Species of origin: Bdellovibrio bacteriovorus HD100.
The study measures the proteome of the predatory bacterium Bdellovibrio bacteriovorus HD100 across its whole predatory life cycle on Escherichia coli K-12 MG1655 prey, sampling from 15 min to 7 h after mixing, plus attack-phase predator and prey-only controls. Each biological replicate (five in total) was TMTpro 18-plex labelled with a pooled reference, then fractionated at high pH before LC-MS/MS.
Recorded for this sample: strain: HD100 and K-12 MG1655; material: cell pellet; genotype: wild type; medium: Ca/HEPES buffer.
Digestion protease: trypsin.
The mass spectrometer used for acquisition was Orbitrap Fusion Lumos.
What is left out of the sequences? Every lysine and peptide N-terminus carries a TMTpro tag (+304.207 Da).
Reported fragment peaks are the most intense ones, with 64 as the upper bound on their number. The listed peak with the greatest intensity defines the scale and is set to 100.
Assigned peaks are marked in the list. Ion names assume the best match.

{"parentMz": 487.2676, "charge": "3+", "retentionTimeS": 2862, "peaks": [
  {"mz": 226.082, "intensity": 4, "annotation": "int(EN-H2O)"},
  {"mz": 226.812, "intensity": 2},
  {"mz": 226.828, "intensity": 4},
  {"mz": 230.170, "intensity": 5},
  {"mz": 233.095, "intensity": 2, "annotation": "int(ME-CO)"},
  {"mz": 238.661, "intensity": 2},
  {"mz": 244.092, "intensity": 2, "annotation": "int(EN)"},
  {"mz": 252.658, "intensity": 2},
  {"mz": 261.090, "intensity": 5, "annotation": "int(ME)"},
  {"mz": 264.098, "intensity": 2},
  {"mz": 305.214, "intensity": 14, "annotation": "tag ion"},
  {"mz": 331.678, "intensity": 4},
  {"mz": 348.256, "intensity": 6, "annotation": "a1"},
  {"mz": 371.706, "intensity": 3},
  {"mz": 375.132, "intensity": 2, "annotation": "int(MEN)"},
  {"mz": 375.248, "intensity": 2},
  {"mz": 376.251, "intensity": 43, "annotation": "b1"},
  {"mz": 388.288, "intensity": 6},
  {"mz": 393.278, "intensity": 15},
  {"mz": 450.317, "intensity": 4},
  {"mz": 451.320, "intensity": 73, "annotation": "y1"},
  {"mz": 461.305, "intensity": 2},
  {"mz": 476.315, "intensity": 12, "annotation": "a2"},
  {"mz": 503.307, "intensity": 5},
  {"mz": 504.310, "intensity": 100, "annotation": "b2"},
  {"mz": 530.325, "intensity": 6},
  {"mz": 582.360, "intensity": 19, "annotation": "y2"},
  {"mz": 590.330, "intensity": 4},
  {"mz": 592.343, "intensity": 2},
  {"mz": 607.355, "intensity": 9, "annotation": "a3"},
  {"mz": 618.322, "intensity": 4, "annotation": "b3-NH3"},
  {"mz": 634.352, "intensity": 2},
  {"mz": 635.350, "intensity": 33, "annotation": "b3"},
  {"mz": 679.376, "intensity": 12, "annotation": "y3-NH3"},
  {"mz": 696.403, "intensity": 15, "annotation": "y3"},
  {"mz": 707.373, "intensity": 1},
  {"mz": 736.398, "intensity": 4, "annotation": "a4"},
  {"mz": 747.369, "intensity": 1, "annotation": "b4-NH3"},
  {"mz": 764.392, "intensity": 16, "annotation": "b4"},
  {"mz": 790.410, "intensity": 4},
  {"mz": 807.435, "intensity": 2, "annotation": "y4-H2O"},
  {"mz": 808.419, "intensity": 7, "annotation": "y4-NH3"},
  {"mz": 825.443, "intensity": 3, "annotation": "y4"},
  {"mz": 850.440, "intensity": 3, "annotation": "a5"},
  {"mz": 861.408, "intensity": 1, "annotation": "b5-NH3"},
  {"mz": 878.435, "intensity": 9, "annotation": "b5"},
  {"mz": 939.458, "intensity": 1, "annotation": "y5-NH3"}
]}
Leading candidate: AQMENMK
Chance of being right: 99%
PTMs: only the fixed ones
Share of listed intensity explained: 84%
Source protein: Uncharacterized protein (Bd1719, Q6MMB7)
Position in protein: 112-118
Neutral mass: 1458.781 Da